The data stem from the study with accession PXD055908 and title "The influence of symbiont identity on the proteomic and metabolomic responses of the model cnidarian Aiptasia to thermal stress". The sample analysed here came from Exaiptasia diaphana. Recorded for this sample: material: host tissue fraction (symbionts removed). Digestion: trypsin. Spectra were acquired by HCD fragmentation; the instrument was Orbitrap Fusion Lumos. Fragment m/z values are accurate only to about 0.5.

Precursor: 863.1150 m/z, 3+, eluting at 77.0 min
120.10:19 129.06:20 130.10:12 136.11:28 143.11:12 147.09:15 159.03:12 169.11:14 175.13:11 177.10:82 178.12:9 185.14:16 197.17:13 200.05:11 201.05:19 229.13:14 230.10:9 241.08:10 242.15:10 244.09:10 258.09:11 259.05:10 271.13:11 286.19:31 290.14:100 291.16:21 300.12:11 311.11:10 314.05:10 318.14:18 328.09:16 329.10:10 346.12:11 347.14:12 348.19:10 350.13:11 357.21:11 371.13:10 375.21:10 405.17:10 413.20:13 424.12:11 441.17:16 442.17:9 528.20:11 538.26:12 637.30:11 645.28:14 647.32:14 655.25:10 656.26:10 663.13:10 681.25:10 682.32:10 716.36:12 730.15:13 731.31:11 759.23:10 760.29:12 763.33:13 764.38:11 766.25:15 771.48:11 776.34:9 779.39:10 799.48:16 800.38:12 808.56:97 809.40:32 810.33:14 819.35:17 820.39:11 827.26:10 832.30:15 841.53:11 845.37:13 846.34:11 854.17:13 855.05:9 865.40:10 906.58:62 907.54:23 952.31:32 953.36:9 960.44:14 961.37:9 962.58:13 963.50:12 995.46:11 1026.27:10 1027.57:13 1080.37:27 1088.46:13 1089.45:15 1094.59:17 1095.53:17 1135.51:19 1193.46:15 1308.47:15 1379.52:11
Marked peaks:
120.10,imm F
129.06,y(1)-H2O
147.09,y(1)
177.10,a(1)
242.15,y(2)-H2O
290.14,a(2)
300.12,b(2)-H2O
318.14,b(2)
347.14,y(3)
405.17,b(3)
645.28,b(6)-H2O
716.36,y(12)²⁺
776.34,b(7)
808.56,y(14)²⁺
832.30,y(7)
906.58,y(16)²⁺
960.44,y(8)
961.37,y(8)+i
1088.46,y(9)
1135.51,y(21)²⁺
ID: (+57.02)-FLSNGSIPVPSIDDKQELQDSIK
Estimated probability: 70%